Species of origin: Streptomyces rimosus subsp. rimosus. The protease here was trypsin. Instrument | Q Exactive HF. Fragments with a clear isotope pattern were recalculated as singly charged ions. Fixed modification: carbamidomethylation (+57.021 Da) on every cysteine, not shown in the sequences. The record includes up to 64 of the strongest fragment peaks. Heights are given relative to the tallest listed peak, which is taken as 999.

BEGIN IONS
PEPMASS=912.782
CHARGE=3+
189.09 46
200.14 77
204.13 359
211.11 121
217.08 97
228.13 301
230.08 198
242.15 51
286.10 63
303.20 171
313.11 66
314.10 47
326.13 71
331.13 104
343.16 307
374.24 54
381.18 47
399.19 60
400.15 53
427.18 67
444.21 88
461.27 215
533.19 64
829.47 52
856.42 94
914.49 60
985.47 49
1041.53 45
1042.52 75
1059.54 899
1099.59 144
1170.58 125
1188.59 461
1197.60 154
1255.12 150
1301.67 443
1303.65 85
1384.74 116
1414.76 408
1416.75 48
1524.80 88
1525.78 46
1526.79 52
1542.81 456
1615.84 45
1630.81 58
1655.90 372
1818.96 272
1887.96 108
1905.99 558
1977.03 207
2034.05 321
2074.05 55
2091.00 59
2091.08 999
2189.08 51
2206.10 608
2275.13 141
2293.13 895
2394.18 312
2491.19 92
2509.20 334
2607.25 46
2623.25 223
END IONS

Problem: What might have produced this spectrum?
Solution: INDTSDGGASYLQLLEPTREDSAVGK 0.99

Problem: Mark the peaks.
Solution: internal TS 189.09, a2 200.14, y2 204.13, b2-NH3 211.11, internal DT 217.08, b2 228.13, internal ND 230.08, internal LQ 242.15, y3 303.20, internal NDT-H2O 313.11, b3-NH3 326.13, internal NDT 331.13, b3 343.16, y4 374.24, b4-NH3 427.18, b4 444.21, y5 461.27, y10-H2O 1041.53, y10-NH3 1042.52, y10 1059.54, y11-H2O 1170.58, y11 1188.59, y23++ 1197.60, y24++ 1255.12, y12 1301.67, y13 1414.76, y14-H2O 1524.80, y14-NH3 1525.78, y14-NH3 isotope 1526.79, y14 1542.81, y15 1655.90, y16 1818.96, y17 1905.99, y18 1977.03, y19 2034.05, y20-NH3 2074.05, y20 2091.08, y21-NH3 2189.08, y21 2206.10, y22-H2O 2275.13, y22 2293.13, y23 2394.18, y24-H2O 2491.19, y24 2509.20, y25 2623.25